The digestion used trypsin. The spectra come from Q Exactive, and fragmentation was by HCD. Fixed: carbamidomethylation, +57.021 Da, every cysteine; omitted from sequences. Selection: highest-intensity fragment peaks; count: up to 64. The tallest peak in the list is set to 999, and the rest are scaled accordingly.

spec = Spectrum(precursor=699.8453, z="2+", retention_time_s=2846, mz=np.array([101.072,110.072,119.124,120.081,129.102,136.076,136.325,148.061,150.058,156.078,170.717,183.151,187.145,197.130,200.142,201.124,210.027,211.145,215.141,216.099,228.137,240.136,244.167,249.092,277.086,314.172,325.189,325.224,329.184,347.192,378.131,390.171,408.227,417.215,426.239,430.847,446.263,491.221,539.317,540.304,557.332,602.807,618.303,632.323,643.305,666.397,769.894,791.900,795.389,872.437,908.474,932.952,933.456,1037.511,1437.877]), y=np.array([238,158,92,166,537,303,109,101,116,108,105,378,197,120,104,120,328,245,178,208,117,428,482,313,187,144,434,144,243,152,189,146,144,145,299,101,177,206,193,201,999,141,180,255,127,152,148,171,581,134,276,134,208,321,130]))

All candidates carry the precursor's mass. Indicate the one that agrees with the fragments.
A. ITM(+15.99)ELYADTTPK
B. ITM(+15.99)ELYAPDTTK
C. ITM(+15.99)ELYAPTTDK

Answer: A
Counting the matched b and y ions gives 9 for A, 7 for B and 7 for C.

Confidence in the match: firm, 99%
Labelled peaks:
129.102 → y1-H2O
136.076 → Y immonium
187.145 → a2
197.130 → b2-H2O
215.141 → b2
244.167 → y2
378.131 → internal TM(+15.99)E
390.171 → internal M(+15.99)EL
446.263 → y4
491.221 → b4
540.304 → b5-CH4SO
632.323 → y6
643.305 → y11^2
795.389 → y7
908.474 → y8
1037.511 → y9